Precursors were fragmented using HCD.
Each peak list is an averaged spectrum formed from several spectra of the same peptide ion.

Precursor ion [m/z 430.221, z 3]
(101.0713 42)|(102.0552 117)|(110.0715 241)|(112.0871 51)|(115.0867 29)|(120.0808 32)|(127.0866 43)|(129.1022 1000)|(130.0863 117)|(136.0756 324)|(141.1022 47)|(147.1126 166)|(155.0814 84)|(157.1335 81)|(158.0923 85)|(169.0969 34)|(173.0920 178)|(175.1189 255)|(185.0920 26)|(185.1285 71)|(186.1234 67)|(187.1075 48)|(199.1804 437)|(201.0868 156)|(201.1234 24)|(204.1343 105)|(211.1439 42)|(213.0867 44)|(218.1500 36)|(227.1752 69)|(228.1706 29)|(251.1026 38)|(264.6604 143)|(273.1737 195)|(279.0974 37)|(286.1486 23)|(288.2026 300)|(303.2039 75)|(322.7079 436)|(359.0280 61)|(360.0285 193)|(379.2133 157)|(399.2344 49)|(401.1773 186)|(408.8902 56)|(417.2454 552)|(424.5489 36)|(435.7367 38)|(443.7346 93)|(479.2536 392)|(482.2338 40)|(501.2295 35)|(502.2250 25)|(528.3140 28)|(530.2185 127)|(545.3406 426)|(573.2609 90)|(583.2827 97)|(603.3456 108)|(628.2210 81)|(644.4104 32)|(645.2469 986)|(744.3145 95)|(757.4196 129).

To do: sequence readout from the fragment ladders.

Precursor: m/z 430.221; charge: 3+; neutral mass: 1287.641 Da.

y fragments, read from the C-terminus, starting with one water and one proton (19.018):
y1 175.1189: +156.1011 = R
y2 288.2026: +113.0837 = L/I
y3 417.2454: +129.0428 = E
y4 545.3406: +128.0952 = K
y5 644.4104: +99.0698 = V
MH+ - last y ion: 644.24 = an unread stretch

b series, N-terminal residue first, counted from a proton (1.007):
b2 286.1486: +285.1413 = perhaps E + R, or V + W (order unknown)
b3 401.1773: +115.0287 = D
b4 530.2185: +129.0412 = E
b5 645.2469: +115.0284 = D
b6 744.3145: +99.0676 = V

Result: <285.1413>DEDVKELR, incomplete where a mass is shown. Any L could be I.

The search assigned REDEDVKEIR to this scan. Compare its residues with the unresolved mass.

285.1413: RE, 285.144 by calculation
Total: 1287.642 Da calculated, 1287.641 Da from the precursor.

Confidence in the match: almost certain, 99%
Ions assigned:
- imm E, 102.06
- imm R-NH3, 112.09
- y1-NH3, 158.09
- y1, 175.12
- internal VK, 228.17
- y4-NH3++, 264.66
- y4++, 273.17
- b2, 286.15
- y2, 288.20
- y5++, 322.71
- y3-H2O, 399.23
- b3, 401.18
- y3, 417.25
- parent-NH3+++, 424.55
- y7-H2O++, 435.74
- b8++, 501.23
- a4, 502.23
- y4-NH3, 528.31
- b4, 530.22
- y4, 545.34
- b5-NH3, 628.22
- y5, 644.41
- b5, 645.25
- b6, 744.31